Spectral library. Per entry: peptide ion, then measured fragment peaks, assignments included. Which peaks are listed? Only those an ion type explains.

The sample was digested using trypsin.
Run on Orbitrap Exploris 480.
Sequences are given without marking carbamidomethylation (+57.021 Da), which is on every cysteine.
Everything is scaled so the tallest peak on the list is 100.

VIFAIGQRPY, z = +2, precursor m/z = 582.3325
120.08 22 F immonium
136.08 19 Y immonium
185.16 38 a2
191.12 6 internal FA-CO
213.16 22 b2
219.11 7 internal FA
233.17 3 internal IF-CO
261.16 3 internal IF
279.13 5 y2
332.20 5 internal IFA
342.19 4 internal GQR
360.23 10 b3
403.27 2 a4
418.21 2 y3-NH3
431.27 7 b4
435.23 3 y3
455.27 3 internal IGQR
563.29 6 y4
620.31 61 y5
716.38 3 y6-NH3
733.40 49 y6
804.44 44 y7
885.53 2 b8
934.48 3 y8-NH3
951.50 100 y8
1064.59 4 y9
Match probability: 99%

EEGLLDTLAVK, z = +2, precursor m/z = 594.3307
129.10 47 y1-H2O
130.09 21 y1-NH3
147.11 46 y1
231.10 43 a2
241.08 24 b2-H2O
246.18 11 y2
298.10 11 b3-H2O
317.22 20 y3
330.17 16 internal LDT
342.20 14 internal LLD
371.23 37 y7-H2O 2+
399.22 12 internal GLLD
401.20 27 internal DTLA
411.19 13 b4-H2O
531.35 26 y5
646.38 70 y6
759.46 100 y7
929.57 52 y9
Match probability: 99%

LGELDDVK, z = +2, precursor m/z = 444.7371
129.10 8 y1-H2O
130.09 4 y1-NH3
143.12 6 a2
147.11 11 y1
159.08 1 internal GE-CO
171.11 13 b2
187.07 5 internal GE
228.17 2 y2-H2O
229.12 1 internal LD
231.06 1 internal DD
246.18 23 y2
272.16 1 a3
300.16 9 b3
330.13 1 internal DDV
344.15 10 internal LDD
361.21 8 y3
415.18 2 internal GELD
458.22 1 y4-H2O
473.19 4 internal ELDD
476.23 12 y4
589.32 22 y5
700.35 4 y6-H2O
718.36 17 y6
757.37 6 y7-H2O
775.38 100 y7
Match probability: 99%